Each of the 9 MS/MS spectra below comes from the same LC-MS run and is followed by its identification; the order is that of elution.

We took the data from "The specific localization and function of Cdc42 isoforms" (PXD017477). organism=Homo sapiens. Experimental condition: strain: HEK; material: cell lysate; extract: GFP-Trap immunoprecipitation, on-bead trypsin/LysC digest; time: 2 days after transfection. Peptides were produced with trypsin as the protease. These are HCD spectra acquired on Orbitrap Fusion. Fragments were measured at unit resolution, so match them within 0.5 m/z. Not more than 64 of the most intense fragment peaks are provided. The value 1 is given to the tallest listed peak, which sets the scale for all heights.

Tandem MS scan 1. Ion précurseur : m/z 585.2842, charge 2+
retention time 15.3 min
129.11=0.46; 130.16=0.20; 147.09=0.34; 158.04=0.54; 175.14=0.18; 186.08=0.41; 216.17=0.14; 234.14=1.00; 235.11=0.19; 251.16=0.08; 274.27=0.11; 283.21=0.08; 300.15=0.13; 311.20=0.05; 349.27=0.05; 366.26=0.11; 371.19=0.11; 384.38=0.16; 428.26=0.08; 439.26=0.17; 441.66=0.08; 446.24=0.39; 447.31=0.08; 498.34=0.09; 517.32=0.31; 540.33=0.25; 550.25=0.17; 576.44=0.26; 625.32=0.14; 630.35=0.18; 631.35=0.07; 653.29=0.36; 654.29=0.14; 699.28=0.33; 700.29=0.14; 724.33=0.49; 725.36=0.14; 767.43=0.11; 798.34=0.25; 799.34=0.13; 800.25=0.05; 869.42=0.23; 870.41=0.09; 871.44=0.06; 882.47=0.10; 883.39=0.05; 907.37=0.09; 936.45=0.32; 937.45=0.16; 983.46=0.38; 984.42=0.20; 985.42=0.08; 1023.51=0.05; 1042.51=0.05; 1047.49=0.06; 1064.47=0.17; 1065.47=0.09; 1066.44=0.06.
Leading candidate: ACLDHLAPDSK, probability 0.90
Identified fragments:
129.11=0.46 [y1-H2O]; 130.16=0.20 [unknown]; 147.09=0.34 [y1 or a2]; 158.04=0.54 [unknown]; 175.14=0.18 [b2]; 186.08=0.41 [unknown]; 216.17=0.14 [y2-H2O]; 234.14=1.00 [y2]; 235.11=0.19 [unknown]; 251.16=0.08 [unknown]; 274.27=0.11 [unknown]; 283.21=0.08 [unknown]; 300.15=0.13 [unknown]; 311.20=0.05 [unknown]; 349.27=0.05 [y3]; 366.26=0.11 [unknown]; 371.19=0.11 [unknown]; 384.38=0.16 [y7++]; 428.26=0.08 [y4-H2O]; 439.26=0.17 [unknown]; 441.66=0.08 [y8++]; 446.24=0.39 [y4]; 447.31=0.08 [y4 M+1]; 498.34=0.09 [y9++]; 517.32=0.31 [y5]; 540.33=0.25 [b5]; 550.25=0.17 [y10++]; 576.44=0.26 [parent-H2O++]; 625.32=0.14 [a6]; 630.35=0.18 [y6]; 631.35=0.07 [y6 M+1]; 653.29=0.36 [b6]; 654.29=0.14 [b6 M+1]; 699.28=0.33 [unknown]; 700.29=0.14 [unknown]; 724.33=0.49 [b7]; 725.36=0.14 [b7 M+1]; 767.43=0.11 [y7]; 798.34=0.25 [unknown]; 799.34=0.13 [unknown]; 800.25=0.05 [unknown]; 869.42=0.23 [unknown]; 870.41=0.09 [unknown]; 871.44=0.06 [unknown]; 882.47=0.10 [y8]; 883.39=0.05 [y8 M+1]; 907.37=0.09 [unknown]; 936.45=0.32 [b9]; 937.45=0.16 [b9 M+1]; 983.46=0.38 [unknown]; 984.42=0.20 [unknown]; 985.42=0.08 [unknown]; 1023.51=0.05 [b10]; 1042.51=0.05 [unknown]; 1047.49=0.06 [unknown]; 1064.47=0.17 [unknown]; 1065.47=0.09 [unknown]; 1066.44=0.06 [unknown].

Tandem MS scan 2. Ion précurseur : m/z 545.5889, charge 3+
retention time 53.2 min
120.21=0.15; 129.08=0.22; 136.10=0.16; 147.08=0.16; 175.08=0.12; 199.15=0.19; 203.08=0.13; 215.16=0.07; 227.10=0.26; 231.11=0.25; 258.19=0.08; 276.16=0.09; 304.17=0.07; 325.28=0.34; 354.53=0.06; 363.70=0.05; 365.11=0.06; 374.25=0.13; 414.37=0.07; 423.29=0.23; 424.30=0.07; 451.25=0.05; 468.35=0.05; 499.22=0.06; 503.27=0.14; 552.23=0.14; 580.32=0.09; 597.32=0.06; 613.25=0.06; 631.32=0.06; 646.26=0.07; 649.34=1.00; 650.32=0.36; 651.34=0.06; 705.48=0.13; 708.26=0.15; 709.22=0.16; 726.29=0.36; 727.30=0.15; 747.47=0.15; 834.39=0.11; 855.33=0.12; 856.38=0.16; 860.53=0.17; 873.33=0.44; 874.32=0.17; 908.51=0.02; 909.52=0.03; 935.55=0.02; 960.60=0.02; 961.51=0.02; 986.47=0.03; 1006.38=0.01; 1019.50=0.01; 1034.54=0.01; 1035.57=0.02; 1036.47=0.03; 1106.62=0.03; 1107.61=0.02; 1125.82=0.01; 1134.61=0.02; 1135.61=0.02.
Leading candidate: QVHCEEFIPEFEK, probability 0.90
Identified fragments:
120.21=0.15 [immonium F]; 129.08=0.22 [y1-H2O]; 136.10=0.16 [unknown]; 147.08=0.16 [y1]; 175.08=0.12 [unknown]; 199.15=0.19 [unknown]; 203.08=0.13 [unknown]; 215.16=0.07 [unknown]; 227.10=0.26 [unknown]; 231.11=0.25 [unknown]; 258.19=0.08 [y2-H2O]; 276.16=0.09 [y2]; 304.17=0.07 [unknown]; 325.28=0.34 [y5++]; 354.53=0.06 [unknown]; 363.70=0.05 [b6++]; 365.11=0.06 [b3]; 374.25=0.13 [unknown]; 414.37=0.07 [unknown]; 423.29=0.23 [y3]; 424.30=0.07 [y3 M+1]; 451.25=0.05 [b4-NH3]; 468.35=0.05 [b4]; 499.22=0.06 [unknown]; 503.27=0.14 [y12+++]; 552.23=0.14 [y4]; 580.32=0.09 [unknown]; 597.32=0.06 [b5]; 613.25=0.06 [unknown]; 631.32=0.06 [y5-H2O]; 646.26=0.07 [unknown]; 649.34=1.00 [y5]; 650.32=0.36 [y5 M+1]; 651.34=0.06 [unknown]; 705.48=0.13 [unknown]; 708.26=0.15 [b6-H2O]; 709.22=0.16 [b6-NH3]; 726.29=0.36 [b6]; 727.30=0.15 [b6 M+1]; 747.47=0.15 [unknown]; 834.39=0.11 [unknown]; 855.33=0.12 [b7-H2O]; 856.38=0.16 [unknown]; 860.53=0.17 [unknown]; 873.33=0.44 [b7]; 874.32=0.17 [b7 M+1]; 908.51=0.02 [unknown]; 909.52=0.03 [y7]; 935.55=0.02 [unknown]; 960.60=0.02 [unknown]; 961.51=0.02 [unknown]; 986.47=0.03 [b8]; 1006.38=0.01 [unknown]; 1019.50=0.01 [unknown]; 1034.54=0.01 [unknown]; 1035.57=0.02 [unknown]; 1036.47=0.03 [unknown]; 1106.62=0.03 [unknown]; 1107.61=0.02 [unknown]; 1125.82=0.01 [unknown]; 1134.61=0.02 [unknown]; 1135.61=0.02 [unknown].

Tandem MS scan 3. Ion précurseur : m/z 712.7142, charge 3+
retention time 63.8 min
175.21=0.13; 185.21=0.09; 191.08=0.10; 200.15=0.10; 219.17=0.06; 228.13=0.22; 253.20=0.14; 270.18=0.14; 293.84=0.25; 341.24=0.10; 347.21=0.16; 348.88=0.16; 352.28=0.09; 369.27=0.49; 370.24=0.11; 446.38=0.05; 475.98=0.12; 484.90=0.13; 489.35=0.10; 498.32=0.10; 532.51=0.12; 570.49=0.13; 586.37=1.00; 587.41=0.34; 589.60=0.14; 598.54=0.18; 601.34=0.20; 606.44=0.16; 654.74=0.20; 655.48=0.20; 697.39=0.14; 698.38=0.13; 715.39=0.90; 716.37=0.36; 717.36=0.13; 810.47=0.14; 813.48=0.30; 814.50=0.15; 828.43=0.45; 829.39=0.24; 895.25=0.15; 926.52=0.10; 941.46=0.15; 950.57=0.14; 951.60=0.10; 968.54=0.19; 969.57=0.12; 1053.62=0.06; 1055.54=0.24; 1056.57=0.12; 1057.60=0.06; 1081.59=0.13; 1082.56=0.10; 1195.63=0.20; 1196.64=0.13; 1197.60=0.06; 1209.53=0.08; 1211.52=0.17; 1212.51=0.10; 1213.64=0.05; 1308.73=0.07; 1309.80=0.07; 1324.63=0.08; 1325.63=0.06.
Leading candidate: IRPLNSEGTLNLLNCEPPR, probability 0.90
Identified fragments:
175.21=0.13 [y1]; 185.21=0.09 [y3++]; 191.08=0.10 [unknown]; 200.15=0.10 [unknown]; 219.17=0.06 [unknown]; 228.13=0.22 [unknown]; 253.20=0.14 [b2-NH3]; 270.18=0.14 [b2]; 293.84=0.25 [unknown]; 341.24=0.10 [b6++]; 347.21=0.16 [unknown]; 348.88=0.16 [unknown]; 352.28=0.09 [unknown]; 369.27=0.49 [y3]; 370.24=0.11 [y3 M+1]; 446.38=0.05 [unknown]; 475.98=0.12 [b9-H2O++]; 484.90=0.13 [b9++]; 489.35=0.10 [unknown]; 498.32=0.10 [y4]; 532.51=0.12 [b10-H2O++]; 570.49=0.13 [unknown]; 586.37=1.00 [unknown]; 587.41=0.34 [unknown]; 589.60=0.14 [unknown]; 598.54=0.18 [b11++]; 601.34=0.20 [y5]; 606.44=0.16 [unknown]; 654.74=0.20 [unknown]; 655.48=0.20 [unknown]; 697.39=0.14 [y6-H2O]; 698.38=0.13 [unknown]; 715.39=0.90 [y6]; 716.37=0.36 [y6 M+1]; 717.36=0.13 [unknown]; 810.47=0.14 [b7]; 813.48=0.30 [unknown]; 814.50=0.15 [unknown]; 828.43=0.45 [y7]; 829.39=0.24 [y7 M+1]; 895.25=0.15 [unknown]; 926.52=0.10 [unknown]; 941.46=0.15 [y8]; 950.57=0.14 [b9-H2O]; 951.60=0.10 [b9-H2O M+1]; 968.54=0.19 [b9]; 969.57=0.12 [b9 M+1]; 1053.62=0.06 [a10]; 1055.54=0.24 [y9]; 1056.57=0.12 [y9 M+1]; 1057.60=0.06 [unknown]; 1081.59=0.13 [b10]; 1082.56=0.10 [b10 M+1]; 1195.63=0.20 [b11]; 1196.64=0.13 [b11 M+1]; 1197.60=0.06 [unknown]; 1209.53=0.08 [unknown]; 1211.52=0.17 [unknown]; 1212.51=0.10 [unknown]; 1213.64=0.05 [unknown]; 1308.73=0.07 [b12]; 1309.80=0.07 [b12 M+1]; 1324.63=0.08 [unknown]; 1325.63=0.06 [unknown].

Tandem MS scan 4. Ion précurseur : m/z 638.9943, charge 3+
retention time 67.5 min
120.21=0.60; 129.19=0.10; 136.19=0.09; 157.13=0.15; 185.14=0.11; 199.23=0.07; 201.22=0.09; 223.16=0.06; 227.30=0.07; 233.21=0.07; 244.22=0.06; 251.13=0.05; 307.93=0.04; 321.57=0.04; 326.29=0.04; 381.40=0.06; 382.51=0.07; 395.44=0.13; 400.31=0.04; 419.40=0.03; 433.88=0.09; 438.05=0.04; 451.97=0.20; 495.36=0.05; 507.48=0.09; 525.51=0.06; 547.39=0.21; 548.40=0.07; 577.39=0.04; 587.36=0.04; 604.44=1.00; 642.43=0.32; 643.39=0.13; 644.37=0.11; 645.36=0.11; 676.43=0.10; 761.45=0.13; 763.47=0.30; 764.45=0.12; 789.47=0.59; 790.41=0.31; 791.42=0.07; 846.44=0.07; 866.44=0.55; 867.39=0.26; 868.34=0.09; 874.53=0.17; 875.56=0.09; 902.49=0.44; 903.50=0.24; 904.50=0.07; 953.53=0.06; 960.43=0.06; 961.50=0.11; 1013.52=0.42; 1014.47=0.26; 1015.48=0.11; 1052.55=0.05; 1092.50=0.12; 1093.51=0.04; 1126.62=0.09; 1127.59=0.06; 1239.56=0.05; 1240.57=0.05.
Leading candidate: RPPSGFFLFCSEFRPK, probability 0.90
Identified fragments:
120.21=0.60 [immonium F]; 129.19=0.10 [a1 or y1-H2O]; 136.19=0.09 [unknown]; 157.13=0.15 [unknown]; 185.14=0.11 [unknown]; 199.23=0.07 [unknown]; 201.22=0.09 [unknown]; 223.16=0.06 [unknown]; 227.30=0.07 [unknown]; 233.21=0.07 [unknown]; 244.22=0.06 [y2]; 251.13=0.05 [unknown]; 307.93=0.04 [unknown]; 321.57=0.04 [unknown]; 326.29=0.04 [unknown]; 381.40=0.06 [unknown]; 382.51=0.07 [unknown]; 395.44=0.13 [b7++]; 400.31=0.04 [y3]; 419.40=0.03 [unknown]; 433.88=0.09 [y7++]; 438.05=0.04 [unknown]; 451.97=0.20 [b8++]; 495.36=0.05 [b5]; 507.48=0.09 [y8++]; 525.51=0.06 [b9++]; 547.39=0.21 [y4]; 548.40=0.07 [y4 M+1]; 577.39=0.04 [unknown]; 587.36=0.04 [unknown]; 604.44=1.00 [unknown]; 642.43=0.32 [b6]; 643.39=0.13 [b6 M+1]; 644.37=0.11 [unknown]; 645.36=0.11 [unknown]; 676.43=0.10 [y5]; 761.45=0.13 [a7]; 763.47=0.30 [y6]; 764.45=0.12 [y6 M+1]; 789.47=0.59 [b7]; 790.41=0.31 [b7 M+1]; 791.42=0.07 [unknown]; 846.44=0.07 [unknown]; 866.44=0.55 [y7]; 867.39=0.26 [y7 M+1]; 868.34=0.09 [unknown]; 874.53=0.17 [unknown]; 875.56=0.09 [unknown]; 902.49=0.44 [b8]; 903.50=0.24 [b8 M+1]; 904.50=0.07 [unknown]; 953.53=0.06 [unknown]; 960.43=0.06 [unknown]; 961.50=0.11 [unknown]; 1013.52=0.42 [y8]; 1014.47=0.26 [y8 M+1]; 1015.48=0.11 [unknown]; 1052.55=0.05 [unknown]; 1092.50=0.12 [unknown]; 1093.51=0.04 [unknown]; 1126.62=0.09 [y9]; 1127.59=0.06 [y9 M+1]; 1239.56=0.05 [b11]; 1240.57=0.05 [unknown].

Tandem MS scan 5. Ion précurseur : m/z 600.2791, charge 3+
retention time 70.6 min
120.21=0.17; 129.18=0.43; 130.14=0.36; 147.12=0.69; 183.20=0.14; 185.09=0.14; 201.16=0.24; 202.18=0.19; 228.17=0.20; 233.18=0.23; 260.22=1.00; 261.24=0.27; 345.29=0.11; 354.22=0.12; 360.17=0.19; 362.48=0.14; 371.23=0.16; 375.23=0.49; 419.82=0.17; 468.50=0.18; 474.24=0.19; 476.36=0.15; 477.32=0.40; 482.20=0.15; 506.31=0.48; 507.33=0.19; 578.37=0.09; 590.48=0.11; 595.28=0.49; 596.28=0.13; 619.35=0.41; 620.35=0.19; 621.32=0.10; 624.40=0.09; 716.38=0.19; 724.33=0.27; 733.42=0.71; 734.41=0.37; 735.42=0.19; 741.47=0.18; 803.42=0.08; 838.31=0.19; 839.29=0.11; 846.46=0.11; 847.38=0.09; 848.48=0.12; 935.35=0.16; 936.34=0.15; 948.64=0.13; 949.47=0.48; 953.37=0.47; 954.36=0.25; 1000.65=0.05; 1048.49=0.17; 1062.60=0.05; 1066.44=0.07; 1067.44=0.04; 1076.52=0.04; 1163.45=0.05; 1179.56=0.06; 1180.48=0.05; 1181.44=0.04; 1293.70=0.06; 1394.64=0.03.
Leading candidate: NLHDDSCYCKVNFIK, probability 0.90
Identified fragments:
120.21=0.17 [immonium F]; 129.18=0.43 [y1-H2O]; 130.14=0.36 [unknown]; 147.12=0.69 [y1]; 183.20=0.14 [b3++]; 185.09=0.14 [unknown]; 201.16=0.24 [unknown]; 202.18=0.19 [unknown]; 228.17=0.20 [b2]; 233.18=0.23 [unknown]; 260.22=1.00 [y2]; 261.24=0.27 [unknown]; 345.29=0.11 [unknown]; 354.22=0.12 [unknown]; 360.17=0.19 [unknown]; 362.48=0.14 [unknown]; 371.23=0.16 [unknown]; 375.23=0.49 [y6++]; 419.82=0.17 [unknown]; 468.50=0.18 [unknown]; 474.24=0.19 [unknown]; 476.36=0.15 [unknown]; 477.32=0.40 [unknown]; 482.20=0.15 [unknown]; 506.31=0.48 [unknown]; 507.33=0.19 [unknown]; 578.37=0.09 [unknown]; 590.48=0.11 [b10++]; 595.28=0.49 [b5]; 596.28=0.13 [b5 M+1]; 619.35=0.41 [unknown]; 620.35=0.19 [y5]; 621.32=0.10 [unknown]; 624.40=0.09 [unknown]; 716.38=0.19 [unknown]; 724.33=0.27 [unknown]; 733.42=0.71 [unknown]; 734.41=0.37 [unknown]; 735.42=0.19 [unknown]; 741.47=0.18 [unknown]; 803.42=0.08 [unknown]; 838.31=0.19 [unknown]; 839.29=0.11 [unknown]; 846.46=0.11 [unknown]; 847.38=0.09 [unknown]; 848.48=0.12 [unknown]; 935.35=0.16 [unknown]; 936.34=0.15 [unknown]; 948.64=0.13 [unknown]; 949.47=0.48 [unknown]; 953.37=0.47 [unknown]; 954.36=0.25 [unknown]; 1000.65=0.05 [unknown]; 1048.49=0.17 [unknown]; 1062.60=0.05 [unknown]; 1066.44=0.07 [unknown]; 1067.44=0.04 [unknown]; 1076.52=0.04 [unknown]; 1163.45=0.05 [unknown]; 1179.56=0.06 [b10]; 1180.48=0.05 [b10 M+1]; 1181.44=0.04 [unknown]; 1293.70=0.06 [unknown]; 1394.64=0.03 [unknown].

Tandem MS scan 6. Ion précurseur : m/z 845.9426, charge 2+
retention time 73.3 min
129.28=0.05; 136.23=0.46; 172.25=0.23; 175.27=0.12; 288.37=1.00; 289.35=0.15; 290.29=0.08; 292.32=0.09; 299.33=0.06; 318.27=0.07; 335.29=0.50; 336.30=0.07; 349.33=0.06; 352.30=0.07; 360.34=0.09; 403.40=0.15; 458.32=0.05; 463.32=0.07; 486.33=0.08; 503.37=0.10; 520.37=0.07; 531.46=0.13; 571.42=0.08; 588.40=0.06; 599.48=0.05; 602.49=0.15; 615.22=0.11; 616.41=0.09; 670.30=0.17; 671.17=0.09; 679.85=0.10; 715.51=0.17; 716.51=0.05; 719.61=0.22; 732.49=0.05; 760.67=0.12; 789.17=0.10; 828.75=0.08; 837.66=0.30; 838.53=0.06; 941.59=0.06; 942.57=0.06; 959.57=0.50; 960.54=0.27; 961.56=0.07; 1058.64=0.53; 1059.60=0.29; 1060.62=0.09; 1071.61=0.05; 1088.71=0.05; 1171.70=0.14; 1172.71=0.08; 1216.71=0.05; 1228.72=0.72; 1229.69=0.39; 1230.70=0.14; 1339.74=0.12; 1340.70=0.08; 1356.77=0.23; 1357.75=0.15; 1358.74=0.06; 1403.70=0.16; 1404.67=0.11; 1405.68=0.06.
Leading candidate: NGYQGLVDELAKDIR, probability 0.99
Cleavages seen: 13 of 14; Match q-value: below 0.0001
Identified fragments:
129.28=0.05 [unknown]; 136.23=0.46 [immonium Y]; 172.25=0.23 [b2]; 175.27=0.12 [y1]; 288.37=1.00 [y2]; 289.35=0.15 [unknown]; 290.29=0.08 [unknown]; 292.32=0.09 [unknown]; 299.33=0.06 [unknown]; 318.27=0.07 [b3-NH3]; 335.29=0.50 [b3]; 336.30=0.07 [unknown]; 349.33=0.06 [unknown]; 352.30=0.07 [unknown]; 360.34=0.09 [unknown]; 403.40=0.15 [y3]; 458.32=0.05 [unknown]; 463.32=0.07 [b4]; 486.33=0.08 [unknown]; 503.37=0.10 [b5-NH3]; 520.37=0.07 [b5]; 531.46=0.13 [y4]; 571.42=0.08 [unknown]; 588.40=0.06 [unknown]; 599.48=0.05 [unknown]; 602.49=0.15 [y5]; 615.22=0.11 [y11++ or b6-H2O]; 616.41=0.09 [unknown]; 670.30=0.17 [unknown]; 671.17=0.09 [unknown]; 679.85=0.10 [unknown]; 715.51=0.17 [y6]; 716.51=0.05 [y6 M+1]; 719.61=0.22 [unknown]; 732.49=0.05 [b7]; 760.67=0.12 [y13++]; 789.17=0.10 [y14++]; 828.75=0.08 [unknown]; 837.66=0.30 [unknown]; 838.53=0.06 [unknown]; 941.59=0.06 [y8-H2O]; 942.57=0.06 [y8-NH3]; 959.57=0.50 [y8]; 960.54=0.27 [y8 M+1]; 961.56=0.07 [unknown]; 1058.64=0.53 [y9]; 1059.60=0.29 [y9 M+1]; 1060.62=0.09 [unknown]; 1071.61=0.05 [b10-H2O]; 1088.71=0.05 [unknown]; 1171.70=0.14 [y10]; 1172.71=0.08 [y10 M+1]; 1216.71=0.05 [unknown]; 1228.72=0.72 [y11]; 1229.69=0.39 [y11 M+1]; 1230.70=0.14 [unknown]; 1339.74=0.12 [y12-NH3]; 1340.70=0.08 [y12-NH3 M+1]; 1356.77=0.23 [y12]; 1357.75=0.15 [y12 M+1]; 1358.74=0.06 [unknown]; 1403.70=0.16 [b13]; 1404.67=0.11 [b13 M+1]; 1405.68=0.06 [unknown].

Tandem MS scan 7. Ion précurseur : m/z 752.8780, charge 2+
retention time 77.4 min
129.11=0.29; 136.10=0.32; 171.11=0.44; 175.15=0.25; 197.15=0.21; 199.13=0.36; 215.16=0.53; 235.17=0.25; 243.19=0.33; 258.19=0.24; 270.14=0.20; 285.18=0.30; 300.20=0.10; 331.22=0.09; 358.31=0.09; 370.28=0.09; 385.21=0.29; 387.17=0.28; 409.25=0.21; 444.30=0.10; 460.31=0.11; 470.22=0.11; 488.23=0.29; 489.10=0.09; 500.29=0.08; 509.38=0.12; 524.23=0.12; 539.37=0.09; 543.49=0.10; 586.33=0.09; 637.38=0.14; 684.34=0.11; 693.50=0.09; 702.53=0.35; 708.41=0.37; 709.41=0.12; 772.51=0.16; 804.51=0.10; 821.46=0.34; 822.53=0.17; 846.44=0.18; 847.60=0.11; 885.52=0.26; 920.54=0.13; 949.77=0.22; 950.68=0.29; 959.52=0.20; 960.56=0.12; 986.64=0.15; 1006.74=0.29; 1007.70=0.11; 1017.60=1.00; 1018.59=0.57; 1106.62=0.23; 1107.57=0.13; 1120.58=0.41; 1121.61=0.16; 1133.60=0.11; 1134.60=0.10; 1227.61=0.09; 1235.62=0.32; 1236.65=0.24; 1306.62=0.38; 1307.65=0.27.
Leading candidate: TPADCPVIAIDSFR, probability 0.90
Identified fragments:
129.11=0.29 [unknown]; 136.10=0.32 [unknown]; 171.11=0.44 [a2]; 175.15=0.25 [y1]; 197.15=0.21 [unknown]; 199.13=0.36 [b2]; 215.16=0.53 [unknown]; 235.17=0.25 [unknown]; 243.19=0.33 [unknown]; 258.19=0.24 [unknown]; 270.14=0.20 [b3]; 285.18=0.30 [unknown]; 300.20=0.10 [unknown]; 331.22=0.09 [unknown]; 358.31=0.09 [unknown]; 370.28=0.09 [unknown]; 385.21=0.29 [b4]; 387.17=0.28 [unknown]; 409.25=0.21 [y3]; 444.30=0.10 [unknown]; 460.31=0.11 [a5]; 470.22=0.11 [b5-H2O]; 488.23=0.29 [b5]; 489.10=0.09 [b5 M+1]; 500.29=0.08 [unknown]; 509.38=0.12 [y9++]; 524.23=0.12 [y4]; 539.37=0.09 [unknown]; 543.49=0.10 [unknown]; 586.33=0.09 [unknown]; 637.38=0.14 [y5]; 684.34=0.11 [b7]; 693.50=0.09 [unknown]; 702.53=0.35 [y13++]; 708.41=0.37 [y6]; 709.41=0.12 [y6 M+1]; 772.51=0.16 [unknown]; 804.51=0.10 [unknown]; 821.46=0.34 [y7]; 822.53=0.17 [y7 M+1]; 846.44=0.18 [unknown]; 847.60=0.11 [unknown]; 885.52=0.26 [unknown]; 920.54=0.13 [y8]; 949.77=0.22 [unknown]; 950.68=0.29 [unknown]; 959.52=0.20 [unknown]; 960.56=0.12 [unknown]; 986.64=0.15 [unknown]; 1006.74=0.29 [unknown]; 1007.70=0.11 [unknown]; 1017.60=1.00 [y9]; 1018.59=0.57 [y9 M+1]; 1106.62=0.23 [unknown]; 1107.57=0.13 [unknown]; 1120.58=0.41 [y10]; 1121.61=0.16 [y10 M+1]; 1133.60=0.11 [unknown]; 1134.60=0.10 [unknown]; 1227.61=0.09 [unknown]; 1235.62=0.32 [y11]; 1236.65=0.24 [y11 M+1]; 1306.62=0.38 [y12]; 1307.65=0.27 [y12 M+1].

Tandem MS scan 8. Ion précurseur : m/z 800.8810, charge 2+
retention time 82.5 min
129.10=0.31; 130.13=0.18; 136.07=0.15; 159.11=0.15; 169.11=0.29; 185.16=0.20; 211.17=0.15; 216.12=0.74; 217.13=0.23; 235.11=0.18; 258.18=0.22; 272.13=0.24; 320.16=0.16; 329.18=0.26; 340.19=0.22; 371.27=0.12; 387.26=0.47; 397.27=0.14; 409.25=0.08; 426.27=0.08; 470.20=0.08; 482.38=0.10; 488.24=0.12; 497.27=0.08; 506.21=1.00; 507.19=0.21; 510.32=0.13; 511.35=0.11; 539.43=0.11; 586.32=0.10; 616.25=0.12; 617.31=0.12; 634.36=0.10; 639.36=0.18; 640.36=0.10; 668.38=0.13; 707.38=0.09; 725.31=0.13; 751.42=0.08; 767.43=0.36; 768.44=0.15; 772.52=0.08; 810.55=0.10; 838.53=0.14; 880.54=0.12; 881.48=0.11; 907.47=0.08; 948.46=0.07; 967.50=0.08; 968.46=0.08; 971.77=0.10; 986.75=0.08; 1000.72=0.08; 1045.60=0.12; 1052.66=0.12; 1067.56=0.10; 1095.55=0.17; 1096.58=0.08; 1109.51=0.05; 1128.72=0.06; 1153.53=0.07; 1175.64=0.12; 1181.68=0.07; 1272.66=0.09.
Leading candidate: SQLPLEGLEQPACDT, probability 0.90
Identified fragments:
129.10=0.31 [unknown]; 130.13=0.18 [unknown]; 136.07=0.15 [unknown]; 159.11=0.15 [unknown]; 169.11=0.29 [unknown]; 185.16=0.20 [unknown]; 211.17=0.15 [unknown]; 216.12=0.74 [b2]; 217.13=0.23 [unknown]; 235.11=0.18 [y2]; 258.18=0.22 [unknown]; 272.13=0.24 [unknown]; 320.16=0.16 [unknown]; 329.18=0.26 [b3]; 340.19=0.22 [unknown]; 371.27=0.12 [unknown]; 387.26=0.47 [unknown]; 397.27=0.14 [unknown]; 409.25=0.08 [b4-NH3 or y4]; 426.27=0.08 [b4]; 470.20=0.08 [unknown]; 482.38=0.10 [unknown]; 488.24=0.12 [y5-H2O]; 497.27=0.08 [unknown]; 506.21=1.00 [y5]; 507.19=0.21 [y5 M+1]; 510.32=0.13 [unknown]; 511.35=0.11 [unknown]; 539.43=0.11 [b5]; 586.32=0.10 [unknown]; 616.25=0.12 [y6-H2O]; 617.31=0.12 [unknown]; 634.36=0.10 [y6]; 639.36=0.18 [unknown]; 640.36=0.10 [unknown]; 668.38=0.13 [b6]; 707.38=0.09 [b7-H2O]; 725.31=0.13 [b7]; 751.42=0.08 [unknown]; 767.43=0.36 [unknown]; 768.44=0.15 [unknown]; 772.52=0.08 [unknown]; 810.55=0.10 [unknown]; 838.53=0.14 [b8]; 880.54=0.12 [unknown]; 881.48=0.11 [unknown]; 907.47=0.08 [unknown]; 948.46=0.07 [unknown]; 967.50=0.08 [b9]; 968.46=0.08 [unknown]; 971.77=0.10 [unknown]; 986.75=0.08 [unknown]; 1000.72=0.08 [unknown]; 1045.60=0.12 [unknown]; 1052.66=0.12 [unknown]; 1067.56=0.10 [a10]; 1095.55=0.17 [b10]; 1096.58=0.08 [b10 M+1]; 1109.51=0.05 [unknown]; 1128.72=0.06 [unknown]; 1153.53=0.07 [unknown]; 1175.64=0.12 [y11 or b11-NH3]; 1181.68=0.07 [unknown]; 1272.66=0.09 [y12].

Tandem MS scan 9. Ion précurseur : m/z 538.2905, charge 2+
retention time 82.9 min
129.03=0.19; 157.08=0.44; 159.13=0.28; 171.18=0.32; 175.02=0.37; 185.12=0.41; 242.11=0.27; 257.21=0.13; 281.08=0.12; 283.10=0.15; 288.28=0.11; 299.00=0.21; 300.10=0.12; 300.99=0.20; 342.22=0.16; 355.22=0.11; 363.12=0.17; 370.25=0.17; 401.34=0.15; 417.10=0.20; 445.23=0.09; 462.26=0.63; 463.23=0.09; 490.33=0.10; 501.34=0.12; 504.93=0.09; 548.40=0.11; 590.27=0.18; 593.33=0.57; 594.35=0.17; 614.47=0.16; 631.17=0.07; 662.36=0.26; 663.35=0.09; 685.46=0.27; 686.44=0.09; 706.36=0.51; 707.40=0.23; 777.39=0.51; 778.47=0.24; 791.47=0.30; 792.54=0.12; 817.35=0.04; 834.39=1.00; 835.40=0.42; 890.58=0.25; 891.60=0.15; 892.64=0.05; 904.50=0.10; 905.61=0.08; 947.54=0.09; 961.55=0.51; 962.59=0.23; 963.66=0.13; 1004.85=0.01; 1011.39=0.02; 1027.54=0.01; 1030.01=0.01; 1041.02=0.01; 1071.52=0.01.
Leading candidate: GALGALMACLR, probability 0.90
Identified fragments:
129.03=0.19 [b2]; 157.08=0.44 [y1-H2O]; 159.13=0.28 [unknown]; 171.18=0.32 [unknown]; 175.02=0.37 [y1]; 185.12=0.41 [unknown]; 242.11=0.27 [b3]; 257.21=0.13 [unknown]; 281.08=0.12 [b4-H2O]; 283.10=0.15 [unknown]; 288.28=0.11 [y2]; 299.00=0.21 [unknown]; 300.10=0.12 [unknown]; 300.99=0.20 [unknown]; 342.22=0.16 [a5]; 355.22=0.11 [unknown]; 363.12=0.17 [unknown]; 370.25=0.17 [b5]; 401.34=0.15 [unknown]; 417.10=0.20 [unknown]; 445.23=0.09 [y4-NH3]; 462.26=0.63 [y4]; 463.23=0.09 [y4 M+1]; 490.33=0.10 [unknown]; 501.34=0.12 [unknown]; 504.93=0.09 [unknown]; 548.40=0.11 [unknown]; 590.27=0.18 [unknown]; 593.33=0.57 [y5]; 594.35=0.17 [y5 M+1]; 614.47=0.16 [unknown]; 631.17=0.07 [unknown]; 662.36=0.26 [unknown]; 663.35=0.09 [unknown]; 685.46=0.27 [b8]; 686.44=0.09 [b8 M+1]; 706.36=0.51 [y6]; 707.40=0.23 [y6 M+1]; 777.39=0.51 [y7]; 778.47=0.24 [y7 M+1]; 791.47=0.30 [unknown]; 792.54=0.12 [unknown]; 817.35=0.04 [y8-NH3]; 834.39=1.00 [y8]; 835.40=0.42 [y8 M+1]; 890.58=0.25 [unknown]; 891.60=0.15 [unknown]; 892.64=0.05 [unknown]; 904.50=0.10 [unknown]; 905.61=0.08 [unknown]; 947.54=0.09 [y9]; 961.55=0.51 [unknown]; 962.59=0.23 [unknown]; 963.66=0.13 [unknown]; 1004.85=0.01 [unknown]; 1011.39=0.02 [unknown]; 1027.54=0.01 [unknown]; 1030.01=0.01 [unknown]; 1041.02=0.01 [unknown]; 1071.52=0.01 [unknown].